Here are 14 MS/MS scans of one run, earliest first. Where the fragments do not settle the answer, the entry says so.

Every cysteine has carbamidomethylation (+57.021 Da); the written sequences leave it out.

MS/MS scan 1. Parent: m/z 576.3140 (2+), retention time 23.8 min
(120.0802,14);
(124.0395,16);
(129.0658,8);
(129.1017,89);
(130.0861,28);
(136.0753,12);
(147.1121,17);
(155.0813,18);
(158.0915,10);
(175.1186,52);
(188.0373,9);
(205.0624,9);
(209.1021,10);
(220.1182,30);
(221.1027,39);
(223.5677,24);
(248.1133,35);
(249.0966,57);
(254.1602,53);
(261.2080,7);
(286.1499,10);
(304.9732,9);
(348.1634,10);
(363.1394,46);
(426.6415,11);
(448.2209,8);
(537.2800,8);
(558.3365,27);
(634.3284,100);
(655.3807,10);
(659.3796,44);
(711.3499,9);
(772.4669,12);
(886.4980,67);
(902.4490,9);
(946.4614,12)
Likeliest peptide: QHNLTAVNVR, secure, 98%
Residues the ladder does not order: Q1-H2, A6-V9
Fragment annotation: 158.09 y1-NH3+; 175.12 y1+; 248.11 b2-H2O+; 249.10 b2-NH3+; 363.14 b3-NH3+; 558.34 y5+; 659.38 y6+; 772.47 y7+; 886.50 y8+

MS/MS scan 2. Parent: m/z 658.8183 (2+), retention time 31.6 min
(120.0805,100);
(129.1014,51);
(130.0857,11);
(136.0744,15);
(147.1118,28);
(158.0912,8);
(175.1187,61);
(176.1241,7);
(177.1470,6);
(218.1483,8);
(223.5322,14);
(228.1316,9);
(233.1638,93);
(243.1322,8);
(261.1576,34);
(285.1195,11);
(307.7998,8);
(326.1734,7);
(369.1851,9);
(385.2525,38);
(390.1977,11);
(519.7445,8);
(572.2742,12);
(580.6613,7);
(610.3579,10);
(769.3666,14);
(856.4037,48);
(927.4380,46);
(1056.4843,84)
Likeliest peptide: FLEASSCHPIR, probable, 90%
Residues the ladder does not order: F1-L2, S6-H8, P9-I10
Fragment annotation: 120.08 imm F; 158.09 y1-NH3+; 175.12 y1+; 176.12 y1+ isotope; 233.16 a2+; 243.13 LE internal; 261.16 b2+; 385.25 y3+; 390.20 b3+; 519.74 y9-H2O++; 769.37 y6+; 856.40 y7+; 927.44 y8+; 1056.48 y9+

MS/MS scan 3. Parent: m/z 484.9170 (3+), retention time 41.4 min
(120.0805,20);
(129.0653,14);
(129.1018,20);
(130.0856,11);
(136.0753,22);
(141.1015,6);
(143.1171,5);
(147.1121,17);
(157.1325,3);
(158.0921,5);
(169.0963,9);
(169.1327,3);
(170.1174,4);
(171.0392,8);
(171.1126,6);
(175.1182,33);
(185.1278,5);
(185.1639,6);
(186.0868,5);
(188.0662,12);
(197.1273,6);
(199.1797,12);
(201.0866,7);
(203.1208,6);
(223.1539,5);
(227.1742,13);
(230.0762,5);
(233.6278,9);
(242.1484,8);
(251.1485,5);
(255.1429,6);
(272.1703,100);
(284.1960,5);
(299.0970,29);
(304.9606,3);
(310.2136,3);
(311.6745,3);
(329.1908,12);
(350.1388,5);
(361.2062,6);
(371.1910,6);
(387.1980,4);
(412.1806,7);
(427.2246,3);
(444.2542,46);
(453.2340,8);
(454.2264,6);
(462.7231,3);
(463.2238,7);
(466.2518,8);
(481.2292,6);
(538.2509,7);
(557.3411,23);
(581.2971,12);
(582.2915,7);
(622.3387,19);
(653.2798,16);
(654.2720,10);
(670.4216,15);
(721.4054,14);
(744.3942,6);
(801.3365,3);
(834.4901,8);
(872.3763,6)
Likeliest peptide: no confident match

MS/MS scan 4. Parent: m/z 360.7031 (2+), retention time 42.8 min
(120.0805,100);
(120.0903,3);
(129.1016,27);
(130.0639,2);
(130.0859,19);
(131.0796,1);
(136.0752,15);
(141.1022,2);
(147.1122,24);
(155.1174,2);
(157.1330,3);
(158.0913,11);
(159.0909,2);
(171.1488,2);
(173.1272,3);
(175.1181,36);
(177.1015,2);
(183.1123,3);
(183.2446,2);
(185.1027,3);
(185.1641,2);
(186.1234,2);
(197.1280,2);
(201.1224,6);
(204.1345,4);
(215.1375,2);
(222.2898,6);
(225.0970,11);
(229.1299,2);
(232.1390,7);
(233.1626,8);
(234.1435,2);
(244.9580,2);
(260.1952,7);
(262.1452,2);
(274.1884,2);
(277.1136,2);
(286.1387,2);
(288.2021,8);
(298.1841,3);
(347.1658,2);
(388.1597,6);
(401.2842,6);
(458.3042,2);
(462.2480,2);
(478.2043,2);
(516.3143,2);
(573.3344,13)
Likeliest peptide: unassigned

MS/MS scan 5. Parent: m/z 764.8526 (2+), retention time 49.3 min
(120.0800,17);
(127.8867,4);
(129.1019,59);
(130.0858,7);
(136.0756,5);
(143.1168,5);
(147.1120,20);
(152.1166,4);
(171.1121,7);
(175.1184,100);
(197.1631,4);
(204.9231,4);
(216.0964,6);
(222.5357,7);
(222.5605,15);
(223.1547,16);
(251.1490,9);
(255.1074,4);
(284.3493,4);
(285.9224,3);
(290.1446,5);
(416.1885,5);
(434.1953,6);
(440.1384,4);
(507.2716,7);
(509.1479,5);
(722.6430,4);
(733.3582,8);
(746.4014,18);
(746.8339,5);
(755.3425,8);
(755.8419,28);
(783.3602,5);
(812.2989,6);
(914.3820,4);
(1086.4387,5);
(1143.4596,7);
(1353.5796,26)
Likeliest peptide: no confident match

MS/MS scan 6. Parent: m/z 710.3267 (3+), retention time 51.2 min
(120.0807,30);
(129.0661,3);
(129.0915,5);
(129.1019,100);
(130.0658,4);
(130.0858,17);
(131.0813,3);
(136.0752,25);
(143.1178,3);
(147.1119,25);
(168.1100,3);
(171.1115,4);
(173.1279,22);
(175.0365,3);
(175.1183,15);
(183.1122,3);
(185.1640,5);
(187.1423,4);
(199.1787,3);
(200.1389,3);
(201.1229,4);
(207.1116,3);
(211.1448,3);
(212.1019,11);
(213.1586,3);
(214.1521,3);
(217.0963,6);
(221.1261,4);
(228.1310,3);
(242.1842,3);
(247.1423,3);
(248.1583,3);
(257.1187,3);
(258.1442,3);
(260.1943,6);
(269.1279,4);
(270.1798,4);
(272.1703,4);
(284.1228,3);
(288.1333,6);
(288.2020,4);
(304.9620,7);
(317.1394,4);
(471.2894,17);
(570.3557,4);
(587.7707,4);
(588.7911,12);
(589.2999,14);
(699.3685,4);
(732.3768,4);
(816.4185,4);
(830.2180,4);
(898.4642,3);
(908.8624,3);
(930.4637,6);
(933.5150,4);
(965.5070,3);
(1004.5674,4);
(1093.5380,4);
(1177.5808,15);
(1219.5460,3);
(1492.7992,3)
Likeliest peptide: unknown

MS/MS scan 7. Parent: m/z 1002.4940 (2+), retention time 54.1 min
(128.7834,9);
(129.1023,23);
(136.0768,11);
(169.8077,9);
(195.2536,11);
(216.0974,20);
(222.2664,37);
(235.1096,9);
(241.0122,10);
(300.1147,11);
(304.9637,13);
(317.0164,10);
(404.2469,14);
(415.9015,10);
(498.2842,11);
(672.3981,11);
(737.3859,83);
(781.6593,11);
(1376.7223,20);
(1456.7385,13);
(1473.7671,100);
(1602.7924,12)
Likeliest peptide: unassigned

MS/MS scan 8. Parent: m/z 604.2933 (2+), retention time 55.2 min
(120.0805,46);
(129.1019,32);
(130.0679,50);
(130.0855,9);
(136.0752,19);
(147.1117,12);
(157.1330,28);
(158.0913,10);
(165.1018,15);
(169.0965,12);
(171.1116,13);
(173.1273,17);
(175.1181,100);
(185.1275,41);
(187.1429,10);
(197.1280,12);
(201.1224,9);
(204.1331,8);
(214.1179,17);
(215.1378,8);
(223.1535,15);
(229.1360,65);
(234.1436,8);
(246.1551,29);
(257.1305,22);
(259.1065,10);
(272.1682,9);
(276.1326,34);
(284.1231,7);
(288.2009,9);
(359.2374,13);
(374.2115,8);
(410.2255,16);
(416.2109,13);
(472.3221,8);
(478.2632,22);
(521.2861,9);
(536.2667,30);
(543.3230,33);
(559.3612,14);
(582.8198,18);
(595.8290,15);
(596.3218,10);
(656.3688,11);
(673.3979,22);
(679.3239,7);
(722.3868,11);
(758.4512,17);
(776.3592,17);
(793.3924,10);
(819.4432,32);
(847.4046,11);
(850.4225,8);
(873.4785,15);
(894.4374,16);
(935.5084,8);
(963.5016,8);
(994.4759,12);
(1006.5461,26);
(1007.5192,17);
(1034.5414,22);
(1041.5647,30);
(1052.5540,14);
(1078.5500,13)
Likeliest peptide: no peptide assigned

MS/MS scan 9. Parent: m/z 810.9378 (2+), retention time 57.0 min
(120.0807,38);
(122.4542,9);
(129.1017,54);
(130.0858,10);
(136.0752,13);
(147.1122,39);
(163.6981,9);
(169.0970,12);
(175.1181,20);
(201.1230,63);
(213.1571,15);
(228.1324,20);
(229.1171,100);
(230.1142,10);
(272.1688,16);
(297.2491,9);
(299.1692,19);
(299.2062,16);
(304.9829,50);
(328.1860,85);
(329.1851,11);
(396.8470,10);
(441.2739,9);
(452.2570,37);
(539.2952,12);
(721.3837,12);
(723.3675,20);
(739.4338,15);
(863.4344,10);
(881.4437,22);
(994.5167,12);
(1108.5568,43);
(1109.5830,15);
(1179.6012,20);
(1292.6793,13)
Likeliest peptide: unassigned

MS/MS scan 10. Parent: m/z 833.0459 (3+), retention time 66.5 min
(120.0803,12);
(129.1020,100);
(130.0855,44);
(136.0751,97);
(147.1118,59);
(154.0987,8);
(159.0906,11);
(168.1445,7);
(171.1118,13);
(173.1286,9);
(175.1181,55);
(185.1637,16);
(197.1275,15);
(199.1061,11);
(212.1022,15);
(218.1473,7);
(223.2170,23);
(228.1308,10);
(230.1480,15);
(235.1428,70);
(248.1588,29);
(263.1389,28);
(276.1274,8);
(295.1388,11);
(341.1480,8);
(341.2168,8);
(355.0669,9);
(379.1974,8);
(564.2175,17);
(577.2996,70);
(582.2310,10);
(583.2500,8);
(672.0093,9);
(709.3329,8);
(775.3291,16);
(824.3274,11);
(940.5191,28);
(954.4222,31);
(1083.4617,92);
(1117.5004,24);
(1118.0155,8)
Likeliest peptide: not identified

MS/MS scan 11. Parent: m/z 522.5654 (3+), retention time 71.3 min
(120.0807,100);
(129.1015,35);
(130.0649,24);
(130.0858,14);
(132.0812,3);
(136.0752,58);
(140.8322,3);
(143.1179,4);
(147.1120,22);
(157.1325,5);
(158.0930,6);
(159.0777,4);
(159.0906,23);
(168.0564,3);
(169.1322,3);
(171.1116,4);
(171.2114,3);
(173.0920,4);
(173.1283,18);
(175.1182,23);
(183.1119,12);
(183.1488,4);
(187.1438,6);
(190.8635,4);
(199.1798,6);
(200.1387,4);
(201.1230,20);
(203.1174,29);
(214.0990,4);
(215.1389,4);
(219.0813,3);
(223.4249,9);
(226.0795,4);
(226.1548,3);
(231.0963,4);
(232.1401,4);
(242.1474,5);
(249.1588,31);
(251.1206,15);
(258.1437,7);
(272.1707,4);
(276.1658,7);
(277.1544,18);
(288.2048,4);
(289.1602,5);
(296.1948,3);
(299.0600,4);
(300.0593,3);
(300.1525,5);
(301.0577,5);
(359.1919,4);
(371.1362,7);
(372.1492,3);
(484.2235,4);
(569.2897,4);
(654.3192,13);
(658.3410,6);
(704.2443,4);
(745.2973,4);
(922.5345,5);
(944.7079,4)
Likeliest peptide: not identified

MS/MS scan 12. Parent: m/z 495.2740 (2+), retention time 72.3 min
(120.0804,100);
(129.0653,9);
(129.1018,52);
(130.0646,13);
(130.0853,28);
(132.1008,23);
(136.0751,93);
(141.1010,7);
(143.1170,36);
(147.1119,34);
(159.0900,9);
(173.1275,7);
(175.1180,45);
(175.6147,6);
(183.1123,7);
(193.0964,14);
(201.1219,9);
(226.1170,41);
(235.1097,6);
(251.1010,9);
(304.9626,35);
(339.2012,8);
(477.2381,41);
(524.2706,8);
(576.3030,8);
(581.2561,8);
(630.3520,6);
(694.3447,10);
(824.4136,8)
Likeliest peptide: unknown

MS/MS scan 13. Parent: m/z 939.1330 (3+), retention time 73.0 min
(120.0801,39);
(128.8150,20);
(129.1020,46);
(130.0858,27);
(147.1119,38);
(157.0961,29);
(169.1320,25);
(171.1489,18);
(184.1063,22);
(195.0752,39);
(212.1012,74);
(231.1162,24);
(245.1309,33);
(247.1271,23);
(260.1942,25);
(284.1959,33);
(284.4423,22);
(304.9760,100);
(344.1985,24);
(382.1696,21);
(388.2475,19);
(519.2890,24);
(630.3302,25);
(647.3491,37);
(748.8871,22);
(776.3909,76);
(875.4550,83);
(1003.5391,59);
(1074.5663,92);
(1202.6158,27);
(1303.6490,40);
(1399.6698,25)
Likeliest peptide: unidentified

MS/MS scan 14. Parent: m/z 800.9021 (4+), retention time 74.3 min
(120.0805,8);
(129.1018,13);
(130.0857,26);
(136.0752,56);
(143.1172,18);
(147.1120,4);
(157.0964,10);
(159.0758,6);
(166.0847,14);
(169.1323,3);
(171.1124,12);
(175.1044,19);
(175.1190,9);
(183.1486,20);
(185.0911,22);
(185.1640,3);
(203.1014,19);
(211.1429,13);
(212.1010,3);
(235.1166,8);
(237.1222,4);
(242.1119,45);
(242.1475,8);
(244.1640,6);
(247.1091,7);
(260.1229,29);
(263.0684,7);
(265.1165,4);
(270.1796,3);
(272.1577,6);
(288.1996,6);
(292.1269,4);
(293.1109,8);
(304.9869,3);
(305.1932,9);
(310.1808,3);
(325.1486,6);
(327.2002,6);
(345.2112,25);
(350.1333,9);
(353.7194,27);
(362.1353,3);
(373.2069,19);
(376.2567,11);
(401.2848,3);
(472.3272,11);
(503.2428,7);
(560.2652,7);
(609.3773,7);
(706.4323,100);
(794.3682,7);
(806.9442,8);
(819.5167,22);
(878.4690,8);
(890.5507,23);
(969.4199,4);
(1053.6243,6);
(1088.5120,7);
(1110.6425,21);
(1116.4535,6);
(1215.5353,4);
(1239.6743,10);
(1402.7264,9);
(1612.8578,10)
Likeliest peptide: not identified

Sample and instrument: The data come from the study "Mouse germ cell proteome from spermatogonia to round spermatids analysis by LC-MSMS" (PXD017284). Organism(s): Mus musculus. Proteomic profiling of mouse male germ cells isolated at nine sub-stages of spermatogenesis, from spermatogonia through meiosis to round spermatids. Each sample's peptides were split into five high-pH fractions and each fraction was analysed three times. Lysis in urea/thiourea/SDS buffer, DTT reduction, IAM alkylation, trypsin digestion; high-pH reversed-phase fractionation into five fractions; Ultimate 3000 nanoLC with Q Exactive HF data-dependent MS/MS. Experimental condition: material: male germ cells; fraction: fraction 3. Digestion was done with trypsin. Instrument: Q Exactive HF; fragmentation: HCD.